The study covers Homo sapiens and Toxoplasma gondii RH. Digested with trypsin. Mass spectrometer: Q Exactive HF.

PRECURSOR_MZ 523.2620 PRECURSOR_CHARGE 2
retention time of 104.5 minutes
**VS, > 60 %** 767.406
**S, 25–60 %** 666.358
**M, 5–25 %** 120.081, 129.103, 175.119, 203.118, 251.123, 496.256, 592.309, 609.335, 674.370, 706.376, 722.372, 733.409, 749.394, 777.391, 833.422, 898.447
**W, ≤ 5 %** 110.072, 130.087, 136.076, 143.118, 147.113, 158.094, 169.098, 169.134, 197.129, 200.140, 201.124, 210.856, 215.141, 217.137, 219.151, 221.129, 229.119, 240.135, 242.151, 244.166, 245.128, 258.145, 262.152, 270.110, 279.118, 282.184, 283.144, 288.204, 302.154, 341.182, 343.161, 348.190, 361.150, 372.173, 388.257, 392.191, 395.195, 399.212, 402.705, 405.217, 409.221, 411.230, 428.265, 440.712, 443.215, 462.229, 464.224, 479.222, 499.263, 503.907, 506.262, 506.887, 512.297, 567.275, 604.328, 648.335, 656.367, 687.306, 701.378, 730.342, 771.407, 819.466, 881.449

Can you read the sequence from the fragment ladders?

From precursor m/z 523.2620 and charge 2+, the neutral mass comes to 1044.509 Da.

The y ions, taken from the C-terminus, build up from water plus a proton (19.018):
y1 175.119: +156.101 = R
y2 262.152: +87.033 = S
y3 409.221: +147.069 = F
y4 496.256: +87.035 = S
y5 609.335: +113.079 = L/I
y6 666.358: +57.023 = G
y7 767.406: +101.048 = T
y8 898.447: +131.041 = M
From the last y ion up to MH+: 147.07 = F

Record: peptide FMTGISFSR, matched; mass 1044.506 Da, calculated. The steps do not tell L from I, so the letters chosen there are not shown by the ladders.

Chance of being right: 99%
Matched peaks: imm(F) 120.081, y1-17 158.094, y1 175.119, internal IS 201.124, internal GIS-18 240.135, y2-17 245.128, a2 251.123, internal GIS 258.145, y2 262.152, b2 279.118, internal ISF 348.190, y3-17 392.191, internal GISF 405.217, y3 409.221, y4-17 479.222, y4 496.256, y5-17 592.309, y5 609.335, y6 666.358, y7-18 749.394, y7 767.406, y8 898.447